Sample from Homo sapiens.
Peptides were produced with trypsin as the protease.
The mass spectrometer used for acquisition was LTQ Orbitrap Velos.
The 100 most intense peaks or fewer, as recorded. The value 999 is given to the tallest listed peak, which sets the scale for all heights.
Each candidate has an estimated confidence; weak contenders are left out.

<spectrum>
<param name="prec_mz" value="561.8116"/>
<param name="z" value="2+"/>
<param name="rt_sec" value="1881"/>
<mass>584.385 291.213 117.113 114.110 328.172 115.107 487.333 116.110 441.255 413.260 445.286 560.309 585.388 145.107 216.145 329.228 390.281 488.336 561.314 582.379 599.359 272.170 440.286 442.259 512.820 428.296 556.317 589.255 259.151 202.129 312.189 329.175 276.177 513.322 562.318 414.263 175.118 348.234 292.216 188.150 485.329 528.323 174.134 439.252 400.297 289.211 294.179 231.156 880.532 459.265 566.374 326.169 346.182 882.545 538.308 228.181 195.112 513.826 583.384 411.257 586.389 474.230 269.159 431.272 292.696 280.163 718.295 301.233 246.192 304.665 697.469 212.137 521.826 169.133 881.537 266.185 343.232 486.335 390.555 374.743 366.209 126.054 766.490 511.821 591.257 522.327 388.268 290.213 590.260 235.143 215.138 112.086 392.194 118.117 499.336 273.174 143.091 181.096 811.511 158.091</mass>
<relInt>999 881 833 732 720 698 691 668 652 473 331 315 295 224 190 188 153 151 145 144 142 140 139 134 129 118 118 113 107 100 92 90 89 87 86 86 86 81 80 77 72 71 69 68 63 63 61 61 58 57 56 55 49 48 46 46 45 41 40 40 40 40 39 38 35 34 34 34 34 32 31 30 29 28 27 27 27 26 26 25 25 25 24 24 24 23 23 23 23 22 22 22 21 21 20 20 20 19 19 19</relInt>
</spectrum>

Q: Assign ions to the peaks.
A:
ion	m/z
y1	291.213
y2	390.281
y3	487.333
y4	584.385
y4(2+)	292.696
y5	697.469
b1	202.129
b2	259.151
y4-H2O	566.374
y6-H3PO4	766.490
b3-H3PO4	328.172
b4-H3PO4	441.255
b5-H3PO4	538.308
a1	174.134
a2	231.156
parent-H3PO4(2+)	512.820
int(PP)	195.112
int(PPV)	294.179
tag ion	145.107
tag reporter	114.110
tag reporter	115.107
tag reporter	116.110
tag reporter	117.113
tag reporter M+1	118.117
y1 M+1	292.216
b3-H3PO4 M+1	329.175
b4-H3PO4 M+1	442.259
y3 M+1	488.336
parent-H3PO4(2+) M+1	513.322
parent-H3PO4(2+) M+2	513.826
y4 M+1	585.388
y4 M+2	586.389

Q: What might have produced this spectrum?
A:
#1 (+144.10)-GGS(+79.97)LPPVK(+144.10), probability 99%

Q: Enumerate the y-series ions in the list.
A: y1, y2, y3, y4 and y5.